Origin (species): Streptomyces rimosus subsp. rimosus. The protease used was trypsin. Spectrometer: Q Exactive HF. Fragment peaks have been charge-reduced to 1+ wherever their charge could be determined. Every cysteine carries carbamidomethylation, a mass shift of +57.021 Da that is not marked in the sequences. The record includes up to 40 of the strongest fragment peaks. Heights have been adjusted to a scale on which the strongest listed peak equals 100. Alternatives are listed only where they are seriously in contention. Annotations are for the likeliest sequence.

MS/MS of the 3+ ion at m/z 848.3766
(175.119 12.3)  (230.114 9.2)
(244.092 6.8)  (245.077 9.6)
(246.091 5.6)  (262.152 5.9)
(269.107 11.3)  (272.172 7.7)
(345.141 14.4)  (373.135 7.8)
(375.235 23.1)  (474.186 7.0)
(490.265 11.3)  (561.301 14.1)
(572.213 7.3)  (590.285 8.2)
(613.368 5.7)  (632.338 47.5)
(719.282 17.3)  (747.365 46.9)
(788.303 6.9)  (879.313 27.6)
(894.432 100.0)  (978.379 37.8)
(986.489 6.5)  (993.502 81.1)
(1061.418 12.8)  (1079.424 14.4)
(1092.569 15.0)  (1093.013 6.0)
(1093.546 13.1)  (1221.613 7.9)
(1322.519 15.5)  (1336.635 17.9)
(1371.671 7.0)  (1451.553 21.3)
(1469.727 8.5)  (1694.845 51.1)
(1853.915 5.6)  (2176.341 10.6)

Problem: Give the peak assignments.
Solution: 175.12 [y1], 230.11 [TQ internal], 244.09 [QD internal], 245.08 [DE internal], 262.15 [y2], 269.11 [b2], 345.14 [TQD internal], 373.14 [QDE internal], 375.24 [y3], 474.19 [TQDE internal], 490.27 [y4], 561.30 [y5], 572.21 [b5], 632.34 [y6], 719.28 [b6], 747.37 [y7], 879.31 [b7], 894.43 [y8], 978.38 [b8], 993.50 [y9], 1061.42 [b9-H2O], 1079.42 [b9], 1092.57 [y10], 1221.61 [y11], 1322.52 [b11], 1336.64 [y12], 1451.55 [b12]

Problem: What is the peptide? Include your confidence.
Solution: MHSSEFCVTQDEVVFDAADISR
Match confidence: very strong, 99%
Also possible: none

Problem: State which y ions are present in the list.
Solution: y1, y2, y3, y4, y5, y6, y7, y8, y9, y10, y11 and y12.